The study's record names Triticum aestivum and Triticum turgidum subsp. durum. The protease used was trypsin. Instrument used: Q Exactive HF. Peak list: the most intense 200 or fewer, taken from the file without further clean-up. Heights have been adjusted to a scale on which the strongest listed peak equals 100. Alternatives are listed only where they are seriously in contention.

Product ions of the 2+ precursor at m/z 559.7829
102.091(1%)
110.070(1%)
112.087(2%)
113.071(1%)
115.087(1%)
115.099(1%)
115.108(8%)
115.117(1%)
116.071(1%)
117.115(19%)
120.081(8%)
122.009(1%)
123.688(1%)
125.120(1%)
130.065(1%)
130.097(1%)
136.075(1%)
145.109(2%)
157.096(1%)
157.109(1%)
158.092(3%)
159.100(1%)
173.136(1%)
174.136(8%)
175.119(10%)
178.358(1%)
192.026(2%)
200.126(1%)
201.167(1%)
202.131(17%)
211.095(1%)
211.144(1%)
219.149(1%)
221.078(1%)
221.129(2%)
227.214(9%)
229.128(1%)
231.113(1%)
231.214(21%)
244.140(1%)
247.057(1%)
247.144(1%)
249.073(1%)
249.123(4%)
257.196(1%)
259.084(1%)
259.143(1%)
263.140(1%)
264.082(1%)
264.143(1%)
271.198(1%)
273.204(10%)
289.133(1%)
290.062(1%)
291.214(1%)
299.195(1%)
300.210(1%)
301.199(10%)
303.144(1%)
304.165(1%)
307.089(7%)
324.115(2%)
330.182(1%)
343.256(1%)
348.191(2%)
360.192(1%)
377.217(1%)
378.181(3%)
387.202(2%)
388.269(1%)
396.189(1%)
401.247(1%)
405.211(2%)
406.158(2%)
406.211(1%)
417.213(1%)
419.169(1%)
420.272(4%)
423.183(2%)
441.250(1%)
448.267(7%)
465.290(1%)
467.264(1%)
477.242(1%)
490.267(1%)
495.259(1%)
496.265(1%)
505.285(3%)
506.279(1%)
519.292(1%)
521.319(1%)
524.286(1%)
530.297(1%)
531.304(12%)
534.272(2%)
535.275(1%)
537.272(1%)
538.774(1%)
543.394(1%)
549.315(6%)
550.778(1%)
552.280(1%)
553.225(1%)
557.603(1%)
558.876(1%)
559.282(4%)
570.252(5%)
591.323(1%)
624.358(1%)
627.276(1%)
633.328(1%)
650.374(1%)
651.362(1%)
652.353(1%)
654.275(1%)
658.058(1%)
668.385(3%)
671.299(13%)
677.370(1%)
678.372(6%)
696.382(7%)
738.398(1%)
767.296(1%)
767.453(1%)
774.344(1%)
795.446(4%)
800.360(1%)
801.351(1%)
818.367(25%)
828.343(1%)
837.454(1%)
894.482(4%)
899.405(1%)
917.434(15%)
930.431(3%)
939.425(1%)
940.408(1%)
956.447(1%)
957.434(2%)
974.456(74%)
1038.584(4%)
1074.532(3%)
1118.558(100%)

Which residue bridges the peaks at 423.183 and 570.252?
The observed gap, 147.069, agrees with the residue mass of phenylalanine (F), 147.068.

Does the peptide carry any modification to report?
Reportable modification: yes; an iTRAQ 4-plex tag on the N-terminus and methylthio (MMTS) blocking on C7.

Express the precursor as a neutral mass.
Multiplying (m/z − 1.00728) by 2 gives a neutral mass of 1117.551 Da.

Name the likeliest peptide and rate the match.
- [+144.1021]-GVFTFVC[+45.9877]R	99%

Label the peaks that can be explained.
1118.558 = precursor; 818.367 = y6; 117.115 = reporter; 202.131 = b1; 917.434 = y7; 671.299 = y5; 531.304 = b4-H2O; 175.119 = y1; 273.204 = a2; 301.199 = b2; 115.108 = reporter; 174.136 = a1; 120.081 = imm. F; 448.267 = b3; 696.382 = b5; 307.089 = y2-NH3; 678.372 = b5-H2O; 549.315 = b4; 570.252 = y4; 420.272 = a3; 795.446 = b6; 249.123 = int(FT); 158.092 = y1-NH3; 378.181 = int(FTF-H2O); 668.385 = a5; 406.158 = y3-NH3; 324.115 = y2; 423.183 = y3; 112.087 = imm. R-NH3; 221.129 = int(FT-CO); 145.109 = tag ion; 348.191 = int(VFT); 396.189 = int(FTF); 550.778 = precursor-H2O 2+; 231.113 = int(FT-H2O); 219.149 = int(VF-CO); 247.144 = int(VF); 553.225 = y4-NH3; 495.259 = int(VFTF); 800.360 = y6-H2O; 654.275 = y5-NH3; 767.453 = a6; 330.182 = int(VFT-H2O); 221.078 = int(VC[+45.9877]-CO); 249.073 = int(VC[+45.9877]); 521.319 = a4; 157.109 = y1-H2O; 115.117 = reporter; 496.265 = int(VFTF) isotope

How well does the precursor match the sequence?
The deviation from the calculated m/z of 559.7840 is -2.0 ppm.

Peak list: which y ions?
y1, y2, y3, y4, y5, y6 and y7.

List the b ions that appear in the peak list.
b1, b2, b3, b4, b5 and b6.